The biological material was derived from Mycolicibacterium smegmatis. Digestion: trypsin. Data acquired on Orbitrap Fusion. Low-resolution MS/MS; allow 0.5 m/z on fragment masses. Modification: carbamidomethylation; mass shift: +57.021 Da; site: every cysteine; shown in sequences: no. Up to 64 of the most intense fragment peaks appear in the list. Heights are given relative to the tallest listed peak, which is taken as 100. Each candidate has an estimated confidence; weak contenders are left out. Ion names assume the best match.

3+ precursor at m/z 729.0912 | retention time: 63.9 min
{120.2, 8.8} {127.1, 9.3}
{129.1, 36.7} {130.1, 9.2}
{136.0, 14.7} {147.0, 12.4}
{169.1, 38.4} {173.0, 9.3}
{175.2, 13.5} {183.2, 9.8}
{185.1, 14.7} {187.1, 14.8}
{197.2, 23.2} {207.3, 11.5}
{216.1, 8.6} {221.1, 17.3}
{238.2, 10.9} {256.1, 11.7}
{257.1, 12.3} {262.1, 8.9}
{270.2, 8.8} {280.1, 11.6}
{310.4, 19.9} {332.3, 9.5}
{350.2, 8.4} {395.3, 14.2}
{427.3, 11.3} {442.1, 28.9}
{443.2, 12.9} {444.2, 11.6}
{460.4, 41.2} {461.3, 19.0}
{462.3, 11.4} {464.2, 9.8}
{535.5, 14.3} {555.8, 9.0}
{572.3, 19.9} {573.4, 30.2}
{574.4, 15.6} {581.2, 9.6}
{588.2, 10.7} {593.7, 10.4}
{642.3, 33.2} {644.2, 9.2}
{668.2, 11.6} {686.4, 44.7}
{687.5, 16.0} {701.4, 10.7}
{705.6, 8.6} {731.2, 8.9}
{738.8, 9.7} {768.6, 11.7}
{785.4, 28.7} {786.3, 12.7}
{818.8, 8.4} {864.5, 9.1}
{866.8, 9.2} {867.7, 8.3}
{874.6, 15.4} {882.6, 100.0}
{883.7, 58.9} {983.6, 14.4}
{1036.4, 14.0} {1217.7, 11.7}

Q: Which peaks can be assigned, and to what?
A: 120.2 -> F immonium; 175.2 -> y1; 262.1 -> y2; 427.3 -> b4-NH3; 460.4 -> y4; 572.3 -> b5; 573.4 -> y5; 642.3 -> b18^3; 686.4 -> y6; 687.5 -> y6 13C; 768.6 -> b7; 864.5 -> y8-H2O; 882.6 -> y8; 883.7 -> y8 13C; 983.6 -> y9; 1217.7 -> y11

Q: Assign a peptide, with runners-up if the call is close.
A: KVTDKPVTVSFTPVLIPTSR
ID confidence: 99%

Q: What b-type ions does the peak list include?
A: b5, b7 and b18.

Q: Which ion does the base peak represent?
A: Peak at m/z 882.6, assigned y8: the last 8 residues (PVLIPTSR), charge 1+.

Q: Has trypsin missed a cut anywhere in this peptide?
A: 1 missed: after K1.

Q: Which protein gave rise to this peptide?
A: N-acetyl-gamma-glutamyl-phosphate reductase (argC, I7GAG8), residues 220 to 239.